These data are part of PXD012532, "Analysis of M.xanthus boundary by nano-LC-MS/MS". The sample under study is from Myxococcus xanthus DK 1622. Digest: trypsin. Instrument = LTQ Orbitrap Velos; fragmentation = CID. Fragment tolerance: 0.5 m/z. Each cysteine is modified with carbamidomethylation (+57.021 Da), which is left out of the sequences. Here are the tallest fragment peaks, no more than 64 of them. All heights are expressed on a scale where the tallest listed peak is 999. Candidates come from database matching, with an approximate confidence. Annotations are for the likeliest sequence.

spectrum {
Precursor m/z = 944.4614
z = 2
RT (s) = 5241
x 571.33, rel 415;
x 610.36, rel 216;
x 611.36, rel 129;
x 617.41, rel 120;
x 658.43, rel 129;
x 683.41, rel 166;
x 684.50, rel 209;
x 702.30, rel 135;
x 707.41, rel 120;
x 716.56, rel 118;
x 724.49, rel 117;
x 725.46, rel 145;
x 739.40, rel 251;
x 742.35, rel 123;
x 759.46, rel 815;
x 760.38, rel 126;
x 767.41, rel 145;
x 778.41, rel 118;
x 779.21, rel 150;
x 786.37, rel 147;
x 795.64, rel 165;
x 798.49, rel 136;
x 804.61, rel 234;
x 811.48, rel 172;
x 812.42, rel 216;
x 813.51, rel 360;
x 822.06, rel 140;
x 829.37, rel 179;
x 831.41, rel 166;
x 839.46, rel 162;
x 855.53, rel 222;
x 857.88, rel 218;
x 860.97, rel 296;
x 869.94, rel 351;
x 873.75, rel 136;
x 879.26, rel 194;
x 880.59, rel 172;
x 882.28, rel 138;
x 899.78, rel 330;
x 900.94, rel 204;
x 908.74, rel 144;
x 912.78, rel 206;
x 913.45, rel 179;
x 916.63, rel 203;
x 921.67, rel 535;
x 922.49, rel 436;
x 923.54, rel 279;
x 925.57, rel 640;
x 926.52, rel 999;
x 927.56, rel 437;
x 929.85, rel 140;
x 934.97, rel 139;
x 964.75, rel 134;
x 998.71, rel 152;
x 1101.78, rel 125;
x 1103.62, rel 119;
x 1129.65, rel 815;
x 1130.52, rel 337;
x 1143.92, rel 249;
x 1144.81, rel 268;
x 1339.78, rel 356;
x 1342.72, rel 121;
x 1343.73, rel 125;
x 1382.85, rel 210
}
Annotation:
y7	759.46
y11	1103.62
b11	998.71
b12 +M	1129.65
b14 +PI	1339.78
b17++ +SQA	813.51
b18++ +L	869.94
b8-H2O	767.41
y7 13C	760.38
b12 13C	1130.52
Match: ASAHLSSMGVGMPISQALM
P(correct): 80%